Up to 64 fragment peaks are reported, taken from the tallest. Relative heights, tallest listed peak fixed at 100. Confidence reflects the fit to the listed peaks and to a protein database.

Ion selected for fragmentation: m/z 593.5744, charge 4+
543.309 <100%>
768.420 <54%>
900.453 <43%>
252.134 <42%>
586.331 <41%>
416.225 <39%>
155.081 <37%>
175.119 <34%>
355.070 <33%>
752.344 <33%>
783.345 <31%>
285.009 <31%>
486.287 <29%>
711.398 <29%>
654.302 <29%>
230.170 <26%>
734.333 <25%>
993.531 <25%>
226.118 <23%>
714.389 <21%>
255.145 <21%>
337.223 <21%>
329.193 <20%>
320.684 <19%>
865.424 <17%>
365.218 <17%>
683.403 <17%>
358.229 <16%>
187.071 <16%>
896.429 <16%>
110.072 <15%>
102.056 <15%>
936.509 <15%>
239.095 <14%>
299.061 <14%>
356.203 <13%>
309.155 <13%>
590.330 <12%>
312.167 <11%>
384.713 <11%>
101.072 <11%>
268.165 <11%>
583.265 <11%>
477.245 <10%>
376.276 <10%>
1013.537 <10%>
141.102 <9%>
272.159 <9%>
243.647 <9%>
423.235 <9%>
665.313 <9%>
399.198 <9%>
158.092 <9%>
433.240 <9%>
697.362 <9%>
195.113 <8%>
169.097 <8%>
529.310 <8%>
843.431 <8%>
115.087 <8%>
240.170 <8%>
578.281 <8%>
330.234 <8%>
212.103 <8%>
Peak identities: 175.119 (y1); 329.193 (y3); 416.225 (y4); 529.310 (y5); 586.331 (y6); 714.389 (y7); 843.431 (y8); 900.453 (y9); 1013.537 (y10); 358.229 (b2); 486.287 (b3); 543.309 (b4); 711.398 (b6); 768.420 (b7); 936.509 (b9); 993.531 (b10); 158.092 (y1-NH3); 255.145 (y2-NH3); 312.167 (y3-NH3); 399.198 (y4-NH3); 697.362 (y7-NH3); 330.234 (a2); 683.403 (a6); 141.102 (internal PA-CO); 155.081 (internal GP); 169.097 (internal PA); 187.071 (internal GE); 195.113 (internal PP); 226.118 (internal GPA); 252.134 (internal GPP); 268.165 (internal PGL); 309.155 (internal GPPG); 365.218 (internal PPGL); 477.245 (internal PAGPPG); 101.072 (Q immonium); 102.056 (E immonium); 230.170 (intact tag)
Shortlist: {"[+229.1629]-GAQGPAGPAGPPGLIGEQGISGPR with an M+1 precursor": "very strong, 99%"}
Mods: a TMT 6/10/11-plex tag on the N-terminus
Chemical formula: C100[13C]4H169N30[15N]O32
Theoretical neutral mass: 2369.2654 Da
Share of listed intensity explained: 66%
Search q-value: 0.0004
Protein match: Collagen alpha-3(VI) chain (COL6A3, P12111)
Residues: 2228-2251
Residues whose order the peaks leave open: G1-A2, P5-A6, P8-A9, P11-L14, G22-P23

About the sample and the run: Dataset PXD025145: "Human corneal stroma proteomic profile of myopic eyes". The sample originates from Homo sapiens. The sample: run type: fraction series; material: corneal stroma tissue (surgical lenticule); clinical group: myopia; tmt channels: low myopia (3 pools) and high myopia (3 pools); fraction: fraction 8. Protease: trypsin. Mass spectrometer: Q Exactive. Fragmentation method: HCD.